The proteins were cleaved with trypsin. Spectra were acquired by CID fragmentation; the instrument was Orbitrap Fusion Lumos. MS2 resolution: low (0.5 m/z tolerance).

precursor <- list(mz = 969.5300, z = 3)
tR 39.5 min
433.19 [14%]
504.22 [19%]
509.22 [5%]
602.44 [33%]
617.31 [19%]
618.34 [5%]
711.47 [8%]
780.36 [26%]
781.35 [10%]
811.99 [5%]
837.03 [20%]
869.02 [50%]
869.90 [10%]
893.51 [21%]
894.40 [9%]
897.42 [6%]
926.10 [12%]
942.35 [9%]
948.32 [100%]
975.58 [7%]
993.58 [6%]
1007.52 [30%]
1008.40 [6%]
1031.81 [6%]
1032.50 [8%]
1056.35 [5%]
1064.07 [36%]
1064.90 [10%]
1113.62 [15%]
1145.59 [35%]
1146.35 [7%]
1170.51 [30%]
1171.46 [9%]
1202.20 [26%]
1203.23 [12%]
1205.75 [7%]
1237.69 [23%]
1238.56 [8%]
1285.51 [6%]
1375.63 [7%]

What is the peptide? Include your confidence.
(tmt)-IMK(tmt)GEADAM(ox)SLDGGYLYIAGK(tmt)
Confidence in the match: 95%

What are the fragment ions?
433.19  y2
504.22  y3
617.31  y4
780.36  y5
893.51  y6
1113.62  y8
1170.51  y9
1285.51  y10
509.22  b5++
602.44  b7++
711.47  b9++
869.02  b12++
897.42  b13++
926.10  b14++
1007.52  b15++
1064.07  b16++
1145.59  b17++
1202.20  b18++
1237.69  b19++
618.34  y4 M+1
781.35  y5 M+1
894.40  y6 M+1
1171.46  y9 M+1

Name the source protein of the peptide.
Serotransferrin (TF, Q29443, Bos taurus), residues 403 to 423.

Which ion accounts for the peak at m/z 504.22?
Peak at m/z 504.22, assigned y3: the last 3 residues (AGK), charge 1+.

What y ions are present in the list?
y2, y3, y4, y5, y6, y8, y9 and y10.